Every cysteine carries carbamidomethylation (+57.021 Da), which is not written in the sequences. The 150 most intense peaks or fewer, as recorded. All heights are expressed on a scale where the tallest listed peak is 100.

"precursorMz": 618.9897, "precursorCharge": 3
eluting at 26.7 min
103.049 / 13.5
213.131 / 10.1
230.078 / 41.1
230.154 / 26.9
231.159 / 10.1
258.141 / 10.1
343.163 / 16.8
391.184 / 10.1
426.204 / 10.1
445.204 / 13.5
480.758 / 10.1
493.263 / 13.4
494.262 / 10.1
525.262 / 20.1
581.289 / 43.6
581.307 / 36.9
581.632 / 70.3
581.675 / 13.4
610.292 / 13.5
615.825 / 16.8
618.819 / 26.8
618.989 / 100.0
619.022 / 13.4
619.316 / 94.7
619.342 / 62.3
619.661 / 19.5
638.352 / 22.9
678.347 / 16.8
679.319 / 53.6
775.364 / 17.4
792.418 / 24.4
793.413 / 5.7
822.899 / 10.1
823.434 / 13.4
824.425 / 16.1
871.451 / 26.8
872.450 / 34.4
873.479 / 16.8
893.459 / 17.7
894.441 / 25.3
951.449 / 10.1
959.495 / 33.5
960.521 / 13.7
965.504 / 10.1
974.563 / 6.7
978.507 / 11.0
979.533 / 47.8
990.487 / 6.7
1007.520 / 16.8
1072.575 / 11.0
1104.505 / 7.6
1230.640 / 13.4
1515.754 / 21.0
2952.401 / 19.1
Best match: IPEDAVGTLSPHLSSFGK
P(correct): 99%
PTMs: none
Calculated mass: 1853.9523 Da
Precursor mass error: -2.7 ppm
Share of listed intensity explained: 26%
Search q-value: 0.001
Residues the ladder does not order: D4-V6, G7-T8, P11-H12, S14-K18
Marked peaks: int. VGT at 258.141 | y5 at 525.262 | y12++ at 615.825 | p+++ at 618.989 | y6 at 638.352 | y16++ at 822.899 | y17++ at 871.451 | y8 at 872.450 | y9 at 959.495 | b10-H2O at 965.504 | y10 at 1072.575 | y12 at 1230.640 | y15 at 1515.754

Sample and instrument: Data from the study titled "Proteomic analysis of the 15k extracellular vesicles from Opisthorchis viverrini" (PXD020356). The sample was sourced from Opisthorchis viverrini. For digestion, trypsin was used. Note that the instrument was TripleTOF 6600.